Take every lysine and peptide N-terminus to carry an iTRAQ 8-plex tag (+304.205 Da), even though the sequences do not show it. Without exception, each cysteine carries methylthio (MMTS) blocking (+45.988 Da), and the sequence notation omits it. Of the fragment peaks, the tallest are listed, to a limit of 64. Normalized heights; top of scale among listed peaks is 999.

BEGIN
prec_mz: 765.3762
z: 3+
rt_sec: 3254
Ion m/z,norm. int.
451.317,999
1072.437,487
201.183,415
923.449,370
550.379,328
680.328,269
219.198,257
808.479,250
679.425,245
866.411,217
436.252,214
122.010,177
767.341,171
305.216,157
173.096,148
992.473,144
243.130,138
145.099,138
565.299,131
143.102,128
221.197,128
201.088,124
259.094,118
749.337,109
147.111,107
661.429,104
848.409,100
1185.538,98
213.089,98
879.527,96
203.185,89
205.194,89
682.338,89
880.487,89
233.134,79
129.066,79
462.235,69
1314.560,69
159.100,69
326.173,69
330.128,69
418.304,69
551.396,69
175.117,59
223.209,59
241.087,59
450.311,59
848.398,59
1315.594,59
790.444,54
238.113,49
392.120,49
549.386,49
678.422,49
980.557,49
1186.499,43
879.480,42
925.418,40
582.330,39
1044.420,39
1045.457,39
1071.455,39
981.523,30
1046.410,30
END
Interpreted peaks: 451.32 -> y1+; 550.38 -> y2+; 679.43 -> y3+; 808.48 -> y4+; 980.56 -> y6+; 436.25 -> b1+; 565.30 -> b2+; 680.33 -> b3+; 767.34 -> b4+; 866.41 -> b5+; 923.45 -> b6+; 1072.44 -> b7+; 1185.54 -> b8+; 1314.56 -> b9+; 661.43 -> y3-H2O+; 749.34 -> b4-H2O+; 848.41 -> b5-H2O+; 201.09 -> internal-AE; 259.09 -> internal-EE; 330.13 -> internal-AEE
Possible peptides:
- MEDSVGCLETAEEVK [99%]
Modifications: only the fixed ones
Chemical formula: C81[13C]14H160N22[15N]2O34S3
Error: -1.5 ppm
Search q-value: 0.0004
Protein match: Myosin-9 (MYH9, P35579)
Neutral mass: 2293.107 Da

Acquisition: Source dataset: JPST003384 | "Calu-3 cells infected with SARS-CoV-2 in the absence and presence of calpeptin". Sample from Homo sapiens. Experimental condition: strain: Calu-3; material: cells. The peptides result from digestion with trypsin. Run on TripleTOF 5600.